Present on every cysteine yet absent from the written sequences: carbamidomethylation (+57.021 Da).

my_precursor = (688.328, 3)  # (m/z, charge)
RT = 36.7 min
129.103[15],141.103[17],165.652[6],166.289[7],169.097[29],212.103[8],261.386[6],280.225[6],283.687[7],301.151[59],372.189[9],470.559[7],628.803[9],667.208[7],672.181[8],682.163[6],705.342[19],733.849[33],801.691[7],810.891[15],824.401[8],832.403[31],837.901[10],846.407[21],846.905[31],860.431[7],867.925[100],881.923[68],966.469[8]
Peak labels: y4 = 301.151 | y5 = 372.189 | y22^2 = 867.925 | b6 = 705.342 | b17^2 = 733.849 | b19^2 = 810.891 | b20^2 = 846.407 | b21^2 = 881.923 | int. AP-28 = 141.103 | int. AP = 169.097 | int. GPG = 212.103 | b20^2 iso1 = 846.905
Top candidate: DRGYRGGAGPGGPGPGGPGAAPAGG
ID confidence: high, 90%
Chemical formula: C86H131N31O29; Matched intensity: 73%; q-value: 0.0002; Taxon: Trichoplusia ni; Measured neutral mass: 2061.962 Da; Residues whose order the peaks leave open: D1-G3, Y4-G6, G7-G17, P18-G19, P22-G25

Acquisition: Organism(s): Trichoplusia ni. Sample details: strain: High Five cells; material: purified recombinant human UBR4/KCMF1/CALM1 complex with copurified insect proteins; extract: HisTrap affinity and size-exclusion purification. Proteins were subjected to digestion with Asp-N. Instrument: Orbitrap Exploris 480; fragmentation: HCD.